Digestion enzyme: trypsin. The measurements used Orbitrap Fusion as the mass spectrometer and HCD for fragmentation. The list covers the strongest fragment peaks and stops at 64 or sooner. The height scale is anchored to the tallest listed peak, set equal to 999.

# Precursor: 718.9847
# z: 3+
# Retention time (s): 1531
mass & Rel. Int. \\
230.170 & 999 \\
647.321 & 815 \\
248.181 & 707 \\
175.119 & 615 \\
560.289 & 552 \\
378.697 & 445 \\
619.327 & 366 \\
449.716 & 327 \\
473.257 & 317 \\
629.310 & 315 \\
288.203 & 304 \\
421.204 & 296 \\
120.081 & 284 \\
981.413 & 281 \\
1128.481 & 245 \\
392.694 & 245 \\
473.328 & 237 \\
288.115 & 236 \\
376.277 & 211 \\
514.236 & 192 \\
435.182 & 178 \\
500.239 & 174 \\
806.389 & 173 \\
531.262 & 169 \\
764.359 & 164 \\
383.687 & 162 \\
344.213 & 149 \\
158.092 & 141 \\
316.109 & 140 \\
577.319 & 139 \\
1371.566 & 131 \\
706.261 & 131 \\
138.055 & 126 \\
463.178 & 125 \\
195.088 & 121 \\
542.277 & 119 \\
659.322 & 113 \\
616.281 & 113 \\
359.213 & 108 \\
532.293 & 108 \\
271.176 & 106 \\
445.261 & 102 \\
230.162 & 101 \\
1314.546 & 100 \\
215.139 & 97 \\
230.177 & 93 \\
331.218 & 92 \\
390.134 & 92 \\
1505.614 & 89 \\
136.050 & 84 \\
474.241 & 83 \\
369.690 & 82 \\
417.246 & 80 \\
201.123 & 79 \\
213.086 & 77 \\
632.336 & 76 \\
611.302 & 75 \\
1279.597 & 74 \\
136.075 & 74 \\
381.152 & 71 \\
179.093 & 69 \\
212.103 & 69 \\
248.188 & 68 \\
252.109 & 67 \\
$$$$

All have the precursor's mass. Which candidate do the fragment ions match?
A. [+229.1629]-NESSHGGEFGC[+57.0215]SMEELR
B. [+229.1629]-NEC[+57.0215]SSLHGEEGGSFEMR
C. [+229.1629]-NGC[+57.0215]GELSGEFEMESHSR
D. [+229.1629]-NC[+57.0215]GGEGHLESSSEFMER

A
The b and y ion matches total 17 for A, 3 for B, 2 for C and 2 for D.

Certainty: firm
Matched peaks: imm(F) = 120.08 | y1-17 = 158.09 | y1 = 175.12 | int. HG = 195.09 | tag ion = 230.17 | int. HGG = 252.11 | y2-17 = 271.18 | y2 = 288.20 | b1 = 344.21 | int. HGGE = 381.15 | b5-18(2+) = 383.69 | int. MEE = 390.13 | b5(2+) = 392.69 | y3 = 417.25 | b6(2+) = 421.20 | a2 = 445.26 | b7(2+) = 449.72 | b2 = 473.26 | b8(2+) = 514.24 | a3 = 532.29 | b3-18 = 542.28 | b3 = 560.29 | b10(2+) = 616.28 | a4 = 619.33 | b4-18 = 629.31 | b4 = 647.32 | y5-18 = 659.32 | y6 = 764.36 | y8 = 981.41 | y9 = 1128.48 | y11 = 1314.55 | y12 = 1371.57